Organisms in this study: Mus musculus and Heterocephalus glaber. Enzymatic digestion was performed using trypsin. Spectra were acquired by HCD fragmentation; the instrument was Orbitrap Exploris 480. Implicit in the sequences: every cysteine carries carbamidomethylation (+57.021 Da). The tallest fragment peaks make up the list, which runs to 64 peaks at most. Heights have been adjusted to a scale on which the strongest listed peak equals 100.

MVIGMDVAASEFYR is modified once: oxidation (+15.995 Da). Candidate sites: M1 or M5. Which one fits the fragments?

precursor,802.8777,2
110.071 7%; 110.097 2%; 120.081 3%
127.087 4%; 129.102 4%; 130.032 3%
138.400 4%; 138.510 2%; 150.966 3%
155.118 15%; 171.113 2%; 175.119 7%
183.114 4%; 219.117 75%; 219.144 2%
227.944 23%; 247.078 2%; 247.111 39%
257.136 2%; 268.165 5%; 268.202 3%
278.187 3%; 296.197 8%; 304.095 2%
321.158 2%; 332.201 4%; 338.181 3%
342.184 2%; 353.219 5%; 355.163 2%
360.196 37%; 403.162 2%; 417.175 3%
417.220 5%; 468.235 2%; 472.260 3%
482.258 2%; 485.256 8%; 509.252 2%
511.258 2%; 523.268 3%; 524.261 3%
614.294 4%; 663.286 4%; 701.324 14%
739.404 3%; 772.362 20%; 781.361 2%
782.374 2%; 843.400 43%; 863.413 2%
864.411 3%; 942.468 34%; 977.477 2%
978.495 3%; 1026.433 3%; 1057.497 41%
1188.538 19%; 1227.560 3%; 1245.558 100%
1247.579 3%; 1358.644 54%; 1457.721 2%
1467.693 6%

The site is M1, and the peptide is written M(ox)VIGMDVAASEFYR. A fit to b2 at 247.111, y11 at 1245.558 and y12 at 1358.644 is obtained with M1 and not with M5.

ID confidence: confident
Fragment matches: 1245.558 y11; 219.117 a2; 1358.644 y12; 843.400 y7; 1057.497 y9; 247.111 b2; 360.196 b3; 942.468 y8; 772.362 y6; 1188.538 y10; 701.324 y5; 296.197 b3-CH4SO; 485.256 y3; 175.119 y1; 353.219 b4-CH4SO; 417.220 b4; 614.294 y4; 332.201 a3; 183.114 b2-CH4SO; 663.286 b6; 338.181 y2; 120.081 imm. F; 342.184 b3-H2O; 171.113 int(IG); 304.095 int(GMD); 1457.721 y13; 321.158 y2-NH3; 403.162 int(GMDV)